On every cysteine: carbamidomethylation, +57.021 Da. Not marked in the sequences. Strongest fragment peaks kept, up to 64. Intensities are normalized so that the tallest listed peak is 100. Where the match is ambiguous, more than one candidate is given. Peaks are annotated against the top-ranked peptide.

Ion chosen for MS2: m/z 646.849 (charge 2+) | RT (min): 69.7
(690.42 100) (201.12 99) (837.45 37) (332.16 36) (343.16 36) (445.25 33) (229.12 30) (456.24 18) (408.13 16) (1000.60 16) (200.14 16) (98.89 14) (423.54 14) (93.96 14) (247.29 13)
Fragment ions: 690.42 = y6; 837.45 = y7 +M(ox); 229.12 = b2 +DI; 343.16 = b3 +N; 456.24 = b4 +L; 201.12 = a2; 332.16 = PYA internal; 445.25 = PYAI internal
Leading candidate: DINLM(ox)PYAIVK - 90%
Formula: C59H97N13O17S
Residues the ladder does not order: D1-I2, P6-K11

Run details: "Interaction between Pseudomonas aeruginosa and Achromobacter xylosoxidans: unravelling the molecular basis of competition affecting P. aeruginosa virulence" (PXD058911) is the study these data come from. Species listed for the study: Pseudomonas aeruginosa and Achromobacter xylosoxidans. Protease for the digest: trypsin. The instrument used was Q Exactive HF.